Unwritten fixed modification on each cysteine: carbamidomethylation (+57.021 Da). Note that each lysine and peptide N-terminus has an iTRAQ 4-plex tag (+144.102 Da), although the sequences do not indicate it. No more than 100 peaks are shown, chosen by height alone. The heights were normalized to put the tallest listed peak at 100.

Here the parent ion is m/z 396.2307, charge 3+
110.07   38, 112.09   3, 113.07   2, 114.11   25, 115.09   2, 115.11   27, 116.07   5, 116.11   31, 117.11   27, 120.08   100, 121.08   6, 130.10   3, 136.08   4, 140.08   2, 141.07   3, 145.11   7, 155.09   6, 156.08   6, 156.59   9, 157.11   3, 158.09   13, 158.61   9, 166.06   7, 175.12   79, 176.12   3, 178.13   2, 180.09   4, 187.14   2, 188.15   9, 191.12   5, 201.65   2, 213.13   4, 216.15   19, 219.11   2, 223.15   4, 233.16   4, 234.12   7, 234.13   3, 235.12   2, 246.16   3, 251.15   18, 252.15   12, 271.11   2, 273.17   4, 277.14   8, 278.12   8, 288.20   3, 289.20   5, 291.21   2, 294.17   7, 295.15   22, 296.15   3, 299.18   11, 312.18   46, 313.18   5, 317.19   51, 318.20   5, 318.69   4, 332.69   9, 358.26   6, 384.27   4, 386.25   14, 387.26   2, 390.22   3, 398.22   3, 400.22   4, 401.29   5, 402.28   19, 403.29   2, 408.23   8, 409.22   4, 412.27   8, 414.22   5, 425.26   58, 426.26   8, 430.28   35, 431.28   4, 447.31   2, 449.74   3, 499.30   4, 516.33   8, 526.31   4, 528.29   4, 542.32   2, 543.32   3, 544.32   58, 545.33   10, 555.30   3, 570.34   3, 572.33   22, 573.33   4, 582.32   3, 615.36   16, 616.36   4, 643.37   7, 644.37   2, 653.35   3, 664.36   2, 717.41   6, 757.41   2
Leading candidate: ATLNAFLHR
Certainty: confident
Monoisotopic mass: 1185.6740 Da; Precursor mass error: -3.2 ppm; Bond coverage: 8 of 8; Protein: ATPase family AAA domain-containing protein 3A (Atad3a, Q925I1); Residues: 430-438; Order not shown by the fragments: none
Labelled peaks: 110.07 -> imm. H | 112.09 -> imm. R-NH3 | 114.11 -> reporter | 115.11 -> reporter | 116.11 -> reporter | 117.11 -> reporter | 120.08 -> imm. F | 121.08 -> imm. F+i | 145.11 -> cleaved tag | 156.59 -> y2²⁺ | 157.11 -> y1-H2O | 158.09 -> y1-NH3 | 175.12 -> y1 | 176.12 -> y1+i | 188.15 -> a1 | 191.12 -> int(AF-CO) | 213.13 -> y3²⁺ | 216.15 -> b1 | 219.11 -> int(AF) | 223.15 -> int(LH-CO) | 251.15 -> int(LH) | 289.20 -> a2 | 294.17 -> y2-H2O | 295.15 -> y2-NH3 | 296.15 -> y2-NH3+i | 299.18 -> b2-H2O | 312.18 -> y2 | 313.18 -> y2+i | 317.19 -> b2 | 318.20 -> b2+i | 390.22 -> prec-H2O³⁺ | 398.22 -> int(FLH) | 400.22 -> int(TLNA) | 402.28 -> a3 | 403.29 -> a3+i | 408.23 -> y3-NH3 | 412.27 -> b3-H2O | 425.26 -> y3 | 426.26 -> y3+i | 430.28 -> b3 | 431.28 -> b3+i | 516.33 -> a4 | 526.31 -> b4-H2O | 544.32 -> b4 | 545.33 -> b4+i | 555.30 -> y4-NH3 | 572.33 -> y4 | 573.33 -> y4+i | 615.36 -> b5 | 616.36 -> b5+i | 643.37 -> y5 | 644.37 -> y5+i | 757.41 -> y6

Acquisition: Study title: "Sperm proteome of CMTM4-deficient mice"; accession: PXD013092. Material from Mus musculus was analysed. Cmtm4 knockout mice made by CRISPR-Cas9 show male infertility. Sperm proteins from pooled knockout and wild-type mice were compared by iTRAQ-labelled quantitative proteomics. The sample: material: sperm; itraq mix: Cmtm4 knockout and wild type. Digestion protease: trypsin. Acquisition was done on Q Exactive.